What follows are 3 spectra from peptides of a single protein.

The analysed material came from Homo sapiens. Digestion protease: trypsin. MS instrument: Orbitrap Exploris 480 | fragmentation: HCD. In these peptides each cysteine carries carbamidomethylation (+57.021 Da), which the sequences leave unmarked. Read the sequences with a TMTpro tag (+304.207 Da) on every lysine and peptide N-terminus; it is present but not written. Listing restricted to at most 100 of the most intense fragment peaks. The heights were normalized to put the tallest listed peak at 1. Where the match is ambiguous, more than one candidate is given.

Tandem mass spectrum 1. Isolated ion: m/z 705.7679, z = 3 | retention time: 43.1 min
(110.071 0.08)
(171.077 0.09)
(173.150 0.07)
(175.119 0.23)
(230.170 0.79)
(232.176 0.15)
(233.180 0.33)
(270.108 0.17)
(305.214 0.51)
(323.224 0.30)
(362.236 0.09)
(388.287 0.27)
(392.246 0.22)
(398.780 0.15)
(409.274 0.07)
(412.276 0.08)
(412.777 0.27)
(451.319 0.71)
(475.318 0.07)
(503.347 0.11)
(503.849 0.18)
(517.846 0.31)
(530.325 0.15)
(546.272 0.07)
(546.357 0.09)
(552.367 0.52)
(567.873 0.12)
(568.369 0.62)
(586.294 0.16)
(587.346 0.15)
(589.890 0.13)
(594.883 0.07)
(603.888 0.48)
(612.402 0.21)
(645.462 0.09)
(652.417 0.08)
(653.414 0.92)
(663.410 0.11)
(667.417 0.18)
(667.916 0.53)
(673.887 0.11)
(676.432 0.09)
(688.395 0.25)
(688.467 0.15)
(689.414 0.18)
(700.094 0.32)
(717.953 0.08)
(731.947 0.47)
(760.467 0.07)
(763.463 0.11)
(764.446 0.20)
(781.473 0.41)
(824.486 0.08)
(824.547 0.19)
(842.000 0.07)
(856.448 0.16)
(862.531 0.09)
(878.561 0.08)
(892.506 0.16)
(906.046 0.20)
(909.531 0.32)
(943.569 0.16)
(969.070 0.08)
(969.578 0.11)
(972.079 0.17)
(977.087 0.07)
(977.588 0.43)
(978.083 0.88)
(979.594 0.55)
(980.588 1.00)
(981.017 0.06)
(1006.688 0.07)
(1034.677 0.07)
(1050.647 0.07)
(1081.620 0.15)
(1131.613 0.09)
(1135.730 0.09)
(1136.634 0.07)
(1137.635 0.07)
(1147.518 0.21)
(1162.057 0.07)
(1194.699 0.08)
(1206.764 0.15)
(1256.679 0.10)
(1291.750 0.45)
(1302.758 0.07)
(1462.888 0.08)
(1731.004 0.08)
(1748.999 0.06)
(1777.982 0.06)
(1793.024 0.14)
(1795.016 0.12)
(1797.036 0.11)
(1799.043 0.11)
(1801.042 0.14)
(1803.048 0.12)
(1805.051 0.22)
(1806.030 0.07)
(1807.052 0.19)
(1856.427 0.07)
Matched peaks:
| m/z | ion |
|---|---|
| 305.214 | intact tag |
| 392.246 | b1 |
| 412.777 | b2^2 |
| 451.319 | y1 |
| 517.846 | b4^2 |
| 552.367 | y2 |
| 568.369 | b5^2 |
| 594.883 | b6-H2O^2 |
| 603.888 | b6^2 |
| 653.414 | y3 |
| 667.916 | b7^2 |
| 700.094 | prec-NH3^3 |
| 731.947 | b8^2 |
| 763.463 | y4-H2O |
| 764.446 | y4-NH3 |
| 781.473 | y4 |
| 824.486 | b10-NH3^2 |
| 824.547 | b2 |
| 862.531 | y10^2 |
| 892.506 | y5-NH3 |
| 909.531 | y5 |
| 1006.688 | a4 |
| 1034.677 | b4 |
| 1081.620 | y7 |
| 1135.730 | b5 |
| 1194.699 | y8 |
| 1206.764 | b6 |
| 1291.750 | y9 |
| 1462.888 | b8 |
Candidates:
* SKPLTAQQTTK (firm)

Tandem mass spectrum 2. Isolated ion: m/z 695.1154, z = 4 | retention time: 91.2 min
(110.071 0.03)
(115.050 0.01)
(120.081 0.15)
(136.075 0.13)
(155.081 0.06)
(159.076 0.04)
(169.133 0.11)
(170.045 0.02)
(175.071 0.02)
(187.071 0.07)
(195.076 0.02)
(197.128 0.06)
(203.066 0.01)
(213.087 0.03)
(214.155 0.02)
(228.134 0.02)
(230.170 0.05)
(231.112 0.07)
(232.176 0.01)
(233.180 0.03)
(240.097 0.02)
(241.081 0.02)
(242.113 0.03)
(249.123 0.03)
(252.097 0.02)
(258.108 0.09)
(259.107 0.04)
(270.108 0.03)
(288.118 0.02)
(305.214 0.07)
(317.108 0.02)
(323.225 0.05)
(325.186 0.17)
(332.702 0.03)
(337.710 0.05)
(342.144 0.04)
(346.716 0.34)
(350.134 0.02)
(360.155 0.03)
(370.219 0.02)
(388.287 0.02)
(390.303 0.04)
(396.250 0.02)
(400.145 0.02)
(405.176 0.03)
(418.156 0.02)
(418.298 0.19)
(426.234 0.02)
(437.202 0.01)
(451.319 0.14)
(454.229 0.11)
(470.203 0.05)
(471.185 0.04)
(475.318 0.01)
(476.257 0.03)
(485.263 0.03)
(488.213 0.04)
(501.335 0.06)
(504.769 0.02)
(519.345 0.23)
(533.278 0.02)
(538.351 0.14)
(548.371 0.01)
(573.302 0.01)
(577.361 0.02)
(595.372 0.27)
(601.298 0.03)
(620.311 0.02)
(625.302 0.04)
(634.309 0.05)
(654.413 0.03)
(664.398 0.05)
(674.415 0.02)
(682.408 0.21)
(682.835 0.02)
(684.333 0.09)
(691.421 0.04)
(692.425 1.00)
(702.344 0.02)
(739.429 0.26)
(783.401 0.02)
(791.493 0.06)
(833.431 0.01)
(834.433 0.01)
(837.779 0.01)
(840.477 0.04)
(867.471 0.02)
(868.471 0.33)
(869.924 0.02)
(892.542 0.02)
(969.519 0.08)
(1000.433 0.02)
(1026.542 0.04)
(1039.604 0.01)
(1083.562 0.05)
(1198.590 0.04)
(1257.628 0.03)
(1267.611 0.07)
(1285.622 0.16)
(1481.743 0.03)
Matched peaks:
| m/z | ion |
|---|---|
| 115.050 | internal GG |
| 120.081 | imm. F |
| 136.075 | imm. Y |
| 155.081 | internal PG |
| 159.076 | internal TG |
| 169.133 | internal PV-CO |
| 175.071 | internal N[Deamidated]S-CO |
| 187.071 | internal GE |
| 197.128 | internal PV |
| 203.066 | internal N[Deamidated]S |
| 228.134 | internal VQ |
| 231.112 | internal FT-H2O |
| 240.097 | internal QE-H2O |
| 242.113 | internal PGS |
| 249.123 | internal FT |
| 258.108 | internal QE |
| 270.108 | internal GET-H2O |
| 288.118 | internal GET |
| 305.214 | intact tag |
| 317.108 | internal GGN[Deamidated]S |
| 325.186 | internal PVQ |
| 337.710 | y4-H2O^2 |
| 346.716 | y4^2 |
| 350.134 | internal YGE |
| 390.303 | a1 |
| 396.250 | y5^2 |
| 405.176 | internal QEF |
| 418.298 | b1 |
| 451.319 | y1 |
| 454.229 | internal PVQE |
| 501.335 | b2-H2O |
| 519.345 | b2 |
| 538.351 | y2 |
| 577.361 | y3-H2O |
| 595.372 | y3 |
| 601.298 | internal PVQEF |
| 654.413 | a3 |
| 664.398 | b3-H2O |
| 674.415 | y4-H2O |
| 682.408 | b3 |
| 692.425 | y4 |
| 702.344 | internal PVQEFT |
| 739.429 | b4 |
| 791.493 | y5 |
| 840.477 | a5 |
| 868.471 | b5 |
| 892.542 | y6 |
| 969.519 | b6 |
| 1026.542 | b7 |
| 1039.604 | y7 |
| 1083.562 | b8 |
| 1198.590 | b9 |
| 1257.628 | a10 |
| 1267.611 | b10-H2O |
| 1285.622 | b10 |
| 1481.743 | b12 |
Candidates:
* ITYGETGGN[Deamidated]SPVQEFTVPGSK (firm)

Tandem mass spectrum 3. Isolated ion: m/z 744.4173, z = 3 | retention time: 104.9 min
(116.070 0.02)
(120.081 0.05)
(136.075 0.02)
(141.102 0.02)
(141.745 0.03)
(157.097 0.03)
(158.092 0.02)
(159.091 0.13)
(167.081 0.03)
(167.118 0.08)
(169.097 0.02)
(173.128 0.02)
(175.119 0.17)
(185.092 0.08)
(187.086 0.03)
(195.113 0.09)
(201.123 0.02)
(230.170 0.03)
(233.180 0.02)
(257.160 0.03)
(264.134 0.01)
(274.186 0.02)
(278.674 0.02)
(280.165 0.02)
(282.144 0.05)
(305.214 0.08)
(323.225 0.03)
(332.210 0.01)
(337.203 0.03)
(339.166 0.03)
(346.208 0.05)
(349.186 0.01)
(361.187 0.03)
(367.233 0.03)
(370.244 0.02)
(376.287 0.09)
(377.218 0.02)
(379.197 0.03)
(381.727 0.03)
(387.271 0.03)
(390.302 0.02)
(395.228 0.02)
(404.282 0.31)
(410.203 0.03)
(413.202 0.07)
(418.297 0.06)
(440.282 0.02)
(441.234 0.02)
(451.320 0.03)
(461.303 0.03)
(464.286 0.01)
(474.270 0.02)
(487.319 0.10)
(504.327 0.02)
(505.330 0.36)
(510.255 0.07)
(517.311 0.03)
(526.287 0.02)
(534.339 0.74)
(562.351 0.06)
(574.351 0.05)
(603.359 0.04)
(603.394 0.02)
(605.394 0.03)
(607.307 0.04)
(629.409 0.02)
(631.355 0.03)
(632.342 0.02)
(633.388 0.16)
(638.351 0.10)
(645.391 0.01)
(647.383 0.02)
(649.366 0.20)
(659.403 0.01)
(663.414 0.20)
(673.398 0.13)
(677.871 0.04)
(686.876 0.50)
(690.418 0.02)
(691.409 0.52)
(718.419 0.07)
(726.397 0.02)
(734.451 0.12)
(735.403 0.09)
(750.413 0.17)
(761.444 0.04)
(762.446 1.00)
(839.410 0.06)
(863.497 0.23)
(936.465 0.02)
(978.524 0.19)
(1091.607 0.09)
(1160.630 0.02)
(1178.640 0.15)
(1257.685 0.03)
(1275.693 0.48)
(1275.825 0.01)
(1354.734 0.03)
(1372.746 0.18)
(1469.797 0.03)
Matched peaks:
| m/z | ion |
|---|---|
| 120.081 | imm. F |
| 141.102 | internal AP-CO |
| 157.097 | internal PS-CO |
| 158.092 | y1-NH3 |
| 159.091 | imm. W |
| 167.081 | internal PS-H2O |
| 167.118 | internal PP-CO |
| 169.097 | internal AP |
| 173.128 | internal SI-CO |
| 175.119 | y1 |
| 185.092 | internal PS |
| 195.113 | internal PP |
| 201.123 | internal SI |
| 257.160 | y2-NH3 |
| 264.134 | internal PPS-H2O |
| 274.186 | y2 |
| 282.144 | internal PPS |
| 305.214 | intact tag |
| 370.244 | y3-NH3 |
| 376.287 | a1 |
| 379.197 | internal PPPS |
| 387.271 | y3 |
| 395.228 | internal PPSI |
| 404.282 | b1 |
| 413.202 | internal PSID |
| 487.319 | b2-H2O |
| 505.330 | b2 |
| 510.255 | internal PPSID |
| 517.311 | y4-NH3 |
| 526.287 | internal PSIDL |
| 534.339 | y4 |
| 607.307 | internal PPPSID |
| 632.342 | y5-NH3 |
| 638.351 | y11^2 |
| 649.366 | y5 |
| 663.414 | a3 |
| 673.398 | b3-H2O |
| 677.871 | y12-H2O^2 |
| 686.876 | y12^2 |
| 691.409 | b3 |
| 726.397 | y13-H2O^2 |
| 734.451 | a4 |
| 735.403 | y13^2 |
| 750.413 | y6 |
| 762.446 | b4 |
| 863.497 | y7 |
| 978.524 | y8 |
| 1091.607 | y9 |
| 1160.630 | y10-H2O |
| 1178.640 | y10 |
| 1257.685 | y11-H2O |
| 1275.693 | y11 |
| 1354.734 | y12-H2O |
| 1372.746 | y12 |
| 1469.797 | y13 |
Candidates:
* VTWAPPPSIDLTN[Deamidated]FLVR (firm)

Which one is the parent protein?
Fibronectin (FN1, P02751).